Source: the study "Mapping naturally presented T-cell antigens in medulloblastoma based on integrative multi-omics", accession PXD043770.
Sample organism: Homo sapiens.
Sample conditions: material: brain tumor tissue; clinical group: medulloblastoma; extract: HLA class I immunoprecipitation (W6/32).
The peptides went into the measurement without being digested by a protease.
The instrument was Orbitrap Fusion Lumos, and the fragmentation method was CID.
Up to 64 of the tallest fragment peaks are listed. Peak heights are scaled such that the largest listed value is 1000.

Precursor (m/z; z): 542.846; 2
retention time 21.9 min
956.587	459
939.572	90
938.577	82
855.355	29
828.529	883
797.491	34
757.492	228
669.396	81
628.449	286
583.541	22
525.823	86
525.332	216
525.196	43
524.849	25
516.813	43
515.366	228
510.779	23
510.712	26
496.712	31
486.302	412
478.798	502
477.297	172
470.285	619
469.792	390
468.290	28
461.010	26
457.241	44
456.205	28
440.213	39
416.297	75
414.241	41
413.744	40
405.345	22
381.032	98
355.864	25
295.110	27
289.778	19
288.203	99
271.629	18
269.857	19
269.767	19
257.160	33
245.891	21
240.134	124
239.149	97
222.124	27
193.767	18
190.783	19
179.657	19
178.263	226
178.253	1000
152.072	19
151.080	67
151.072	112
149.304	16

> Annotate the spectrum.
  288.203 y2
  416.297 y3
  515.366 y4
  628.449 y5
  757.492 y6
  828.529 y7
  956.587 y8
  478.798 y8++
  257.160 b2
  457.241 b4
  669.396 b6
  797.491 b7
  477.297 b8++
  938.577 y8-H2O
  469.792 y8-H2O++
  470.285 y8-NH3++
  239.149 b2-H2O
  240.134 b2-NH3
  440.213 b4-NH3
  468.290 b8-H2O++
  939.572 y8-H2O 13C

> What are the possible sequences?
- KQAEIVKRL	99%

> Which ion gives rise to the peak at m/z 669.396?
The ion b6 accounts for m/z 669.396: the first 6 residues (KQAEIV), charge 1+.

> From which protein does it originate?
Transducin-like enhancer protein 2 (TLE2, Q04725), residues 76 to 84; the same sequence is also encoded elsewhere (other genes: 2).

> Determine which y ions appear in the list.
y2, y3, y4, y5, y6, y7 and y8.